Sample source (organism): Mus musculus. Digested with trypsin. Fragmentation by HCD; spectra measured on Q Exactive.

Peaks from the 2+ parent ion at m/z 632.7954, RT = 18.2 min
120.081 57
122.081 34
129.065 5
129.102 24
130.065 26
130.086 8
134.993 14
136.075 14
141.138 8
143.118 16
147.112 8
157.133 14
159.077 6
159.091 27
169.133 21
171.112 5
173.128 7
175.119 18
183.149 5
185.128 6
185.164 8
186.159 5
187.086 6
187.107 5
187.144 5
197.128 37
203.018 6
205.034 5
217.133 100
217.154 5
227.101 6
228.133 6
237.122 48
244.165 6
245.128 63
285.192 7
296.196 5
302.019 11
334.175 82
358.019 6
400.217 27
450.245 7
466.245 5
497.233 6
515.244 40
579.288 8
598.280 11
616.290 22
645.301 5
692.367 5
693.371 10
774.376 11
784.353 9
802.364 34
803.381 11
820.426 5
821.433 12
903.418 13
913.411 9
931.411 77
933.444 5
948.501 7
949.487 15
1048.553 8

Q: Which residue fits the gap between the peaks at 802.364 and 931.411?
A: Observed difference: 129.047. Matching residue: glutamate (E). Residue mass: 129.043.

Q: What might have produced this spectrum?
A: KAADETWEPFA
Certainty: 0.99

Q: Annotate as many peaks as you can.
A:
F immonium 120.081
W immonium 159.091
y2 237.122
y3 334.175
b5-H2O 497.233
b5 515.244
b6-H2O 598.280
b6 616.290
a7 774.376
b7-H2O 784.353
b7 802.364
a8 903.418
b8 931.411

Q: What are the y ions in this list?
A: y2 and y3.

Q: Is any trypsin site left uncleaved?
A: It contains 1, located after K1.

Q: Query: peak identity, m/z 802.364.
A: Peak m/z 802.364 -> b7: the first 7 residues (KAADETW), charge 1+.